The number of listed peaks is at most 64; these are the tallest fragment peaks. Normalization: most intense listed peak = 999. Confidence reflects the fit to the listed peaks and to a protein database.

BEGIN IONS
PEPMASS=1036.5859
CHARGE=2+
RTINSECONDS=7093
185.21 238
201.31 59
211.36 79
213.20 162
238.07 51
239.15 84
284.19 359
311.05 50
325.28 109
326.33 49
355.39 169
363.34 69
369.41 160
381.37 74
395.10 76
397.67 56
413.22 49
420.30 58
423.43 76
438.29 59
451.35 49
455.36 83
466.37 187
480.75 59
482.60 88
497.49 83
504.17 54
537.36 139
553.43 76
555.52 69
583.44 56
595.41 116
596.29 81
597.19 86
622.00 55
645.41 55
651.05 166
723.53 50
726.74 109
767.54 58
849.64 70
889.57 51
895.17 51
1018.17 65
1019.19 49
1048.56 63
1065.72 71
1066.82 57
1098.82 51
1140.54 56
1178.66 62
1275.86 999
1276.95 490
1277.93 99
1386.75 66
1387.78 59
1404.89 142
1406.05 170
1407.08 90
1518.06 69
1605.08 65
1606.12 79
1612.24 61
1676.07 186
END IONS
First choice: VLALASLEPLNLDQITSFK (confident)
Chemical formula: C95H158N22O29
Calculated monoisotopic mass: 2071.1565 Da
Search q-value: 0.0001
Protein match: S-layer-like array-related protein (DR_1185, Q9RV45)
Protein positions: 127-145
Neutral mass: 2071.157 Da
Residues whose order the peaks leave open: V1-L2, N11-D13, S17-K19
Fragment matches: a2 at 185.21, b2 at 213.20, b3 at 284.19, y3-H2O at 363.34, a4 at 369.41, y3 at 381.37, y4 at 482.60, b6-H2O at 537.36, b6 at 555.52, y5 at 595.41, y6 at 723.53, y16++ at 895.17, y9-NH3 at 1048.56, y9 at 1065.72, y9 isotope at 1066.82, y10 at 1178.66, y11 at 1275.86, y11 isotope at 1276.95, y12-H2O at 1386.75, y12 at 1404.89, y13 at 1518.06, y14 at 1605.08, y14 isotope at 1606.12, y15 at 1676.07

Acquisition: Digestion of the proteins employed trypsin. The fragments were produced by HCD. Fragment masses are of low resolution, good to about 0.5 m/z.